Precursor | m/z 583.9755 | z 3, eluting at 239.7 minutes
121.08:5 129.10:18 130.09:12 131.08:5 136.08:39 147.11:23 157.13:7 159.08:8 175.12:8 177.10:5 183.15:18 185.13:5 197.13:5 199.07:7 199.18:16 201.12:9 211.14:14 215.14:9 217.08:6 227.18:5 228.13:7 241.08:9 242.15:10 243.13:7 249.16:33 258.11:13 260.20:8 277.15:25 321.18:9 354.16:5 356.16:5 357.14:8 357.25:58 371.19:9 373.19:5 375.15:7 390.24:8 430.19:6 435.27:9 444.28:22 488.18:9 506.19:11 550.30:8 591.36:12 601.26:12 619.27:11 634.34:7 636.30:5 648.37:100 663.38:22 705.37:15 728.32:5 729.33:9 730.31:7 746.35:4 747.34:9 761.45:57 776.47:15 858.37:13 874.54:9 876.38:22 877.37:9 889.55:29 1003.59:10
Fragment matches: {"y6": 648.37, "y3": 357.25, "y7": 761.45, "y1": 147.11, "b8": 876.38, "y4": 444.28, "internal PL-CO": 183.15, "y1-H2O": 129.10, "internal LL-CO": 199.18, "internal PL": 211.14, "internal QE": 258.11, "b8-H2O": 858.37, "b6-H2O": 601.26, "y1-NH3": 130.09, "b5": 506.19, "b6": 619.27, "internal LQ": 242.15, "y9": 1003.59, "y8": 874.54, "internal LQE": 371.19, "b7": 747.34, "b7-H2O": 729.33, "b5-H2O": 488.18, "internal EL-CO": 215.14, "y15 3+": 550.30, "b4-H2O": 357.14, "y2": 260.20, "b2": 159.08, "b4": 375.15, "internal EL": 243.13, "b7-NH3": 730.31, "internal SE-H2O": 199.07, "internal SE": 217.08, "a2": 131.08, "internal LL": 227.18, "internal MLQ": 373.19}
Possible peptides:
  TGSEMLQELLGFSPLK	99%
Share of listed intensity explained: 64%
Backbone bonds with an ion: 13 of 15
Protein's organism: Homo sapiens
Precursor neutral mass: 1748.905 Da

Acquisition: Origin (species): Homo sapiens. Conditions of this sample: material: cell line; strain: JHOS4. The digesting enzyme was trypsin. Fragmentation was carried out by HCD.